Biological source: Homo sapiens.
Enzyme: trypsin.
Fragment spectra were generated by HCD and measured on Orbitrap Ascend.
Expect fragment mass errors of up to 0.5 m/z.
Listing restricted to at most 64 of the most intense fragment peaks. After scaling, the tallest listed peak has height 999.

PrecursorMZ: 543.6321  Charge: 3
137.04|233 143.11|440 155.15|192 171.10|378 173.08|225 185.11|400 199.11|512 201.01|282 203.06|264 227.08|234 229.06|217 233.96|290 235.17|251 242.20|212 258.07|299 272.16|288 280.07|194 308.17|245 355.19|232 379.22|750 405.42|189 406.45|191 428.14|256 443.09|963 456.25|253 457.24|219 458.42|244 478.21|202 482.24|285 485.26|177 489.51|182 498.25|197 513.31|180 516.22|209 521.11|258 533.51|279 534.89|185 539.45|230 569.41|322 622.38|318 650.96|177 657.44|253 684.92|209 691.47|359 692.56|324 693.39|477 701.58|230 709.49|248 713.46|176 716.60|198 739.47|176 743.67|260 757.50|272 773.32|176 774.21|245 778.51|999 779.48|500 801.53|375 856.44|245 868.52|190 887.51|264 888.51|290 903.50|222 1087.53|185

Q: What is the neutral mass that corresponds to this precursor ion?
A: Evaluating 3 × (m/z − 1.00728) gives 1627.874 Da.

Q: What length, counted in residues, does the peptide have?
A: It contains 13 residues.

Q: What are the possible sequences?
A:
  LIQDQQEQIQHLK(+8): 99%

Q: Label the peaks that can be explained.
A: 137.04: y(1)-H2O, 155.15: y(1), 199.11: a(2), 227.08: b(2), 355.19: b(3), 405.42: y(3), 428.14: b(7)++, 516.22: y(8)++ or y(4)-NH3, 533.51: y(4), 903.50: y(7)

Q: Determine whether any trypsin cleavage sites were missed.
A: There are none.